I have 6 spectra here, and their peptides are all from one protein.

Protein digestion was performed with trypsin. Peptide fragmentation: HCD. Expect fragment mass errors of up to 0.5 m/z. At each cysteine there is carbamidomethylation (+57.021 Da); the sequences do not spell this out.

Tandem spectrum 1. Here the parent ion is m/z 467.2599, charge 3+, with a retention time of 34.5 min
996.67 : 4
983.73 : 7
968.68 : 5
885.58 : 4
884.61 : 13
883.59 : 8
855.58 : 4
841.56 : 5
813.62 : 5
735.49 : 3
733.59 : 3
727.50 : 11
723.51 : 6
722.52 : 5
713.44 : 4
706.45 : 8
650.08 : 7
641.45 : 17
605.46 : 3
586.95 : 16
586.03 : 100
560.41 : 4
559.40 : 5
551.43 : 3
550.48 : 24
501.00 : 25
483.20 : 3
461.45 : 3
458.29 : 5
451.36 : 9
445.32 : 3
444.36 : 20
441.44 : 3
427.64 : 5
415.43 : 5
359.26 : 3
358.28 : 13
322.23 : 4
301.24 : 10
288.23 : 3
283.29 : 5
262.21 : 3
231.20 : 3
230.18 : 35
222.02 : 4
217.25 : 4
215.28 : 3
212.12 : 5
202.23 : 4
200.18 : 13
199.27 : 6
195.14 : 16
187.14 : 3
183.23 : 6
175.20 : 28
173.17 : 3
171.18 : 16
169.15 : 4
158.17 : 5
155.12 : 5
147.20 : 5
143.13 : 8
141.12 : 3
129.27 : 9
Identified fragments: y(1) (175.20), y(2) (288.23), y(4) (444.36), y(5) (559.40), y(6)++ (358.28), y(8)++ (451.36), y(9)++ (501.00), y(10)++ (550.48), y(11)++ (586.03), y(12)++ (650.08), b(2) (230.18), b(3) (301.24), b(8) (841.56), y(1)-NH3 (158.17), y(8)-NH3 (884.61), b(2)-H2O (212.12), b(3)-H2O (283.29), a(2) (202.23), y(4) iso1 (445.32), y(8)-NH3 iso1 (885.58)
Leading candidate: TQAVVADRDGVIR
Match probability: 0.99

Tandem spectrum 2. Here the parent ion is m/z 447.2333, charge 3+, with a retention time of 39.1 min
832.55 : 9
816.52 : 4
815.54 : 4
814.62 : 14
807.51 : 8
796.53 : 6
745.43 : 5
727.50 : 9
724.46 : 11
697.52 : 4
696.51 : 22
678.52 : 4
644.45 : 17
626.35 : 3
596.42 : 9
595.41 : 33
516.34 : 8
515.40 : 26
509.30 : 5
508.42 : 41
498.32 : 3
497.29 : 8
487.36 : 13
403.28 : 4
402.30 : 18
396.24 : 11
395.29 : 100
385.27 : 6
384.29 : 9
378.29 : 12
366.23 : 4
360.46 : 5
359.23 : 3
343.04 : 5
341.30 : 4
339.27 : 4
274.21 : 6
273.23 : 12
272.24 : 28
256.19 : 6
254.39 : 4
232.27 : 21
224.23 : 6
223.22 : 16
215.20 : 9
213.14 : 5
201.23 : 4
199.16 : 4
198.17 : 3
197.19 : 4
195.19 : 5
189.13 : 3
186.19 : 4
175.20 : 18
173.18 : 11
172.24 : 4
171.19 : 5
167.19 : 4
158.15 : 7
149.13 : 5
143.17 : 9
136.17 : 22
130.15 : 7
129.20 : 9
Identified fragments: y(1) (175.20), y(2) (232.27), y(3) (395.29), y(4) (508.42), y(5) (595.41), y(6) (696.51), b(2) (186.19), b(4) (402.30), b(5) (515.40), b(6) (644.45), b(7) (745.43), b(8) (832.55), y(2)-NH3 (215.20), y(3)-NH3 (378.29), y(6)-H2O (678.52), y(7)-H2O (807.51), b(3)-NH3 (256.19), b(4)-H2O (384.29), b(5)-H2O (497.29), b(7)-H2O (727.50), a(5) (487.36), imm. Y (136.17), y(3) iso1 (396.24), b(4) iso1 (403.28), y(4) iso1 (509.30), b(5) iso1 (516.34), y(5) iso1 (596.42), y(6) iso1 (697.52)
Leading candidate: KGSEIETSIYGR
Match probability: 0.99

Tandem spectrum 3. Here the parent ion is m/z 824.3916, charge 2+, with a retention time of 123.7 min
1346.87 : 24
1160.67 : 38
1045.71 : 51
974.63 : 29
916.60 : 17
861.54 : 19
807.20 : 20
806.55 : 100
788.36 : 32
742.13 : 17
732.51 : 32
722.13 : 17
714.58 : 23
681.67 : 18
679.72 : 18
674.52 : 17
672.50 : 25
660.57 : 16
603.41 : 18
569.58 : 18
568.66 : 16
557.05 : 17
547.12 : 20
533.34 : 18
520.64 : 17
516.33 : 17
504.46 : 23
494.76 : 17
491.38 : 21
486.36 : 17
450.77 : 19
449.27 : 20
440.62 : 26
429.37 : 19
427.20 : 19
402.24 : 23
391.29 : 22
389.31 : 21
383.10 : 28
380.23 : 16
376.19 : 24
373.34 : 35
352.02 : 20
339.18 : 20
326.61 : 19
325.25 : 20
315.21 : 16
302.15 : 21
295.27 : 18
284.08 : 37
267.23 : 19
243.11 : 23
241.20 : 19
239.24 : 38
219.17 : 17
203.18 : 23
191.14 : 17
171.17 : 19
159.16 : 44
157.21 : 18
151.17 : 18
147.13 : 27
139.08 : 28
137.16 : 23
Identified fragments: y(1) (147.13), y(3) (391.29), y(4) (504.46), y(6) (732.51), y(7) (861.54), y(8) (974.63), y(9) (1045.71), y(10) (1160.67), y(11) (1346.87), b(2) (203.18), b(3) (302.15), b(6) (674.52), b(8) (916.60), y(3)-H2O (373.34), y(4)-H2O (486.36), b(3)-H2O (284.08), y(5) or b(5) (603.41), y(6)-H2O or y(12)-H2O++ (714.58), imm. W (159.16)
Leading candidate: DSVWDALEEVIEDK
Match probability: 0.99

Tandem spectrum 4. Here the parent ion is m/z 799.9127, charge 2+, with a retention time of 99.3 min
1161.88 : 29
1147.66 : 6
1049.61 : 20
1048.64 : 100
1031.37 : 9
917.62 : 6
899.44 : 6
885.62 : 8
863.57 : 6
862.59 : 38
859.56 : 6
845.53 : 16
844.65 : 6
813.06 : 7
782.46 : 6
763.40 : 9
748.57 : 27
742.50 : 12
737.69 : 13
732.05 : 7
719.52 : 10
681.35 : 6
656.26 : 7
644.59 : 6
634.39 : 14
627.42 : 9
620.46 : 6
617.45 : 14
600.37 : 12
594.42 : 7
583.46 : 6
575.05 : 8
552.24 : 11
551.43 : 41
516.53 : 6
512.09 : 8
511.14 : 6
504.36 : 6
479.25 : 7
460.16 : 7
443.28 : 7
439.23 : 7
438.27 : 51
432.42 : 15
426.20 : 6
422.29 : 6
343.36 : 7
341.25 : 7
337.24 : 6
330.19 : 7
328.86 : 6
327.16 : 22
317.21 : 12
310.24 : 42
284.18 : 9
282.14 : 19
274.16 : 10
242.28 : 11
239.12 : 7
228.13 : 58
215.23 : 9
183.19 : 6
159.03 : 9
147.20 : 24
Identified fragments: y(1) (147.20), y(3) (317.21), y(4) (432.42), y(6) (634.39), y(7) (748.57), y(8) (862.59), y(9) (1048.64), y(10) (1161.88), b(3) (310.24), b(4) (438.27), b(5) (551.43), b(6) (737.69), y(2)-H2O (228.13), y(6)-NH3 (617.45), y(8)-H2O (844.65), y(8)-NH3 (845.53), b(6)-H2O (719.52), a(2) (183.19), a(3) (282.14), imm. W (159.03), b(4) iso1 (439.23), b(5) iso1 (552.24), y(8) iso1 (863.57)
Leading candidate: [-17.0265]-QVVQLWNNTTDAVK
Match probability: 0.99

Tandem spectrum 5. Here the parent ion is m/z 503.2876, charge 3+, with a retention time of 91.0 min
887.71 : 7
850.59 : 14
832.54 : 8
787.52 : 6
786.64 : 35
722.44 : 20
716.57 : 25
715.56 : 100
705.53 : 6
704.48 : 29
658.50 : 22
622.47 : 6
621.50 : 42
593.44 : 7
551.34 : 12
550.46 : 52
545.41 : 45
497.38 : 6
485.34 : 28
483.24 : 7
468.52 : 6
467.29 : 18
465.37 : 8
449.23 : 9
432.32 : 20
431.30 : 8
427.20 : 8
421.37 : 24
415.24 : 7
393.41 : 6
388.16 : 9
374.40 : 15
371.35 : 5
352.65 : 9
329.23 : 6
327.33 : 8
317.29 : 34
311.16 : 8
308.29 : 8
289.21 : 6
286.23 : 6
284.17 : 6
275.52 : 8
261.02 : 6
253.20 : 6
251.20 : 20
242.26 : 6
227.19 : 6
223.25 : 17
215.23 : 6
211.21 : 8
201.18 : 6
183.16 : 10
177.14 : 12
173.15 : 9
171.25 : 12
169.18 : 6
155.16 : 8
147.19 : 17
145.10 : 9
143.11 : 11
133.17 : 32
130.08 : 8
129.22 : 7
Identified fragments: y(1) (147.19), y(3) (317.29), y(4) (432.32), y(5) (545.41), y(6) (658.50), y(7) (715.56), y(8) (786.64), y(9) (887.71), b(2) (251.20), b(3) (308.29), b(4) (421.37), b(4)++ (211.21), b(5) (550.46), b(6) (621.50), b(6)++ (311.16), b(7) (722.44), b(9) (850.59), y(1)-H2O (129.22), y(2)-H2O (242.26), b(7)-H2O (704.48), b(9)-H2O (832.54), a(2) (223.25), a(6) (593.44), b(5) iso1 (551.34), b(6) iso1 (622.47), b(7)-H2O iso1 (705.53), y(7) iso1 (716.57), y(8) iso1 (787.52)
Leading candidate: HLGIEATAGLLDGLK
Match probability: 0.99

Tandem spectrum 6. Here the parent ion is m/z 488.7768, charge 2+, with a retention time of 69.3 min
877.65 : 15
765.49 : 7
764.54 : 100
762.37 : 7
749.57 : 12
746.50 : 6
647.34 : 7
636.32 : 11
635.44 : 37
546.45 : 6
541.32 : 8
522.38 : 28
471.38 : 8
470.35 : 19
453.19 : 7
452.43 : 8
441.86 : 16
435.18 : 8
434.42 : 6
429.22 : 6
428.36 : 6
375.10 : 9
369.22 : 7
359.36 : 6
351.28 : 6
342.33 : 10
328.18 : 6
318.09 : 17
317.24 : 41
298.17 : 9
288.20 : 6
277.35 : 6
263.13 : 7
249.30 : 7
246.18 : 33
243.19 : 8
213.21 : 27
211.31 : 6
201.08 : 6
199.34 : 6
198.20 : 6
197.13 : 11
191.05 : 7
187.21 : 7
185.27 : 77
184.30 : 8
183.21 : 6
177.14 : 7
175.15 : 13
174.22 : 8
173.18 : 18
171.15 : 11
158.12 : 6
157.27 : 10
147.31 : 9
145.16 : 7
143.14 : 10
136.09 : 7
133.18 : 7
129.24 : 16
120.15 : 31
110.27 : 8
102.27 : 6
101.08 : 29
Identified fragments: y(1) (175.15), y(2) (246.18), y(4) (522.38), y(5) (635.44), y(6) (764.54), y(7) (877.65), b(2) (213.21), b(3) (342.33), y(1)-H2O (157.27), y(6)-H2O (746.50), a(2) (185.27), imm. F (120.15), y(5) iso1 (636.32), y(6) iso1 (765.49)
Leading candidate: VIELFEAR
Match probability: 0.99

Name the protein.
DNA-directed RNA polymerase subunit beta' (rpoC, Q9RVW0).